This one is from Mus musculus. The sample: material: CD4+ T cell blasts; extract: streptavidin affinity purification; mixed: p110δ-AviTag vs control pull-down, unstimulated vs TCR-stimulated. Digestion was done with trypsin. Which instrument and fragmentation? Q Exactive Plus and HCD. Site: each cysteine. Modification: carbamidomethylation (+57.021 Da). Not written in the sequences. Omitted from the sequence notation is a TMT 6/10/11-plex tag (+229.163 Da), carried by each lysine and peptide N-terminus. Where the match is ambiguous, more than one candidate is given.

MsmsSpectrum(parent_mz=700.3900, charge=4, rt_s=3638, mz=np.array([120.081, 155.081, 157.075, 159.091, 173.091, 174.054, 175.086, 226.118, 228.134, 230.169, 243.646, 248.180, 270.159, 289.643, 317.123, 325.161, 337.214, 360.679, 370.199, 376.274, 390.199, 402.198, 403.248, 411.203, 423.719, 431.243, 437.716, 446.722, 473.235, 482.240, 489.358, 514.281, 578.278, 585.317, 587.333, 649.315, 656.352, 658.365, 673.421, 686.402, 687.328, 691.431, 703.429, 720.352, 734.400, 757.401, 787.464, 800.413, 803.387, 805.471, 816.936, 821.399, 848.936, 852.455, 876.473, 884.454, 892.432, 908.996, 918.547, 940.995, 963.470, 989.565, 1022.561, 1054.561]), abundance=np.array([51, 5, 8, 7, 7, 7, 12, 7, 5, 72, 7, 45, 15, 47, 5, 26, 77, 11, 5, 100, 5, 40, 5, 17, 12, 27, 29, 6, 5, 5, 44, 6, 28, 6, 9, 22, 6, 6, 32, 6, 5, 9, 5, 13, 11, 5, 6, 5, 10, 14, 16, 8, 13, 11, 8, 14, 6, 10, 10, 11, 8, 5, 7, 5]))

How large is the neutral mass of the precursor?
The neutral mass is 2797.531 Da, from (m/z − 1.00728) × 4.

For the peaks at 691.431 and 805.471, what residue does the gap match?
The separation is 114.040, consistent with asparagine (N) at residue mass 114.043.

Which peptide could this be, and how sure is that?
1) SNM[Oxidation]AATAAFNKDALLNW[Oxidation]LK, highly likely

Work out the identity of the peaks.
120.081 = immonium F | 159.091 = immonium W | 230.169 = whole tag | 376.274 = y1 | 431.243 = b2 | 489.358 = y2 | 514.281 = b3-CH4SO | 578.278 = b3 | 585.317 = b4-CH4SO | 587.333 = internal NKD | 649.315 = b4 | 656.352 = b5-CH4SO | 658.365 = internal NKDA | 673.421 = y3-H2O | 691.431 = y3 | 720.352 = b5 | 734.400 = internal FNKD | 757.401 = b6-CH4SO | 787.464 = y4-H2O | 803.387 = b6-H2O | 805.471 = y4 | 821.399 = b6 | 848.936 = b12^2 | 884.454 = b13^2 | 892.432 = b7 | 940.995 = b14^2 | 963.470 = b8 | 1054.561 = b16^2

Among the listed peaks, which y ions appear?
y1, y2, y3 and y4.

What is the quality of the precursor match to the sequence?
Taking 700.3924 as the calculated m/z, the error equals -3.4 ppm.